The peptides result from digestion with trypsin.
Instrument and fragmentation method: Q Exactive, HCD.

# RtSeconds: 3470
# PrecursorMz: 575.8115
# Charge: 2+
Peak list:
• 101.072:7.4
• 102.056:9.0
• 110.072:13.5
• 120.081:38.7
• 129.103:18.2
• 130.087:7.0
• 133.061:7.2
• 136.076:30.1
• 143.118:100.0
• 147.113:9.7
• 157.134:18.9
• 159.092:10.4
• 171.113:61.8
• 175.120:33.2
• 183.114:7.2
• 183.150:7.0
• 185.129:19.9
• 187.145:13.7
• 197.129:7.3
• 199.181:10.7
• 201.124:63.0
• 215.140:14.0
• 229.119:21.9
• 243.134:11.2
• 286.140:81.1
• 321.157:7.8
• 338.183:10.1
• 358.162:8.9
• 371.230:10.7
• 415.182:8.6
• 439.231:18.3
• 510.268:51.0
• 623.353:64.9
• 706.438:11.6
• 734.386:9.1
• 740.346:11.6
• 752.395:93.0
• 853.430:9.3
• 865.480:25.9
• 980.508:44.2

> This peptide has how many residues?
It has 10 residues.

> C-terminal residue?
That is arginine (R).

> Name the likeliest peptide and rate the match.
GLDIEIATYR
ID confidence: 0.99

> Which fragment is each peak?
a2 143.12, y6 752.40, b3 286.14, y5 623.35, internal LD-CO 201.12, b2 171.11, y4 510.27, y8 980.51, y1 175.12, Y immonium 136.08, y7 865.48, internal LD 229.12, internal IA 185.13, internal IA-CO 157.13, y3 439.23, internal IE-CO 215.14, internal IE 243.13, y2 338.18, y6-H2O 734.39, E immonium 102.06, internal DIE 358.16, y2-NH3 321.16

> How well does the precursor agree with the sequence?
Theory gives m/z 575.8088; the error is then +4.7 ppm.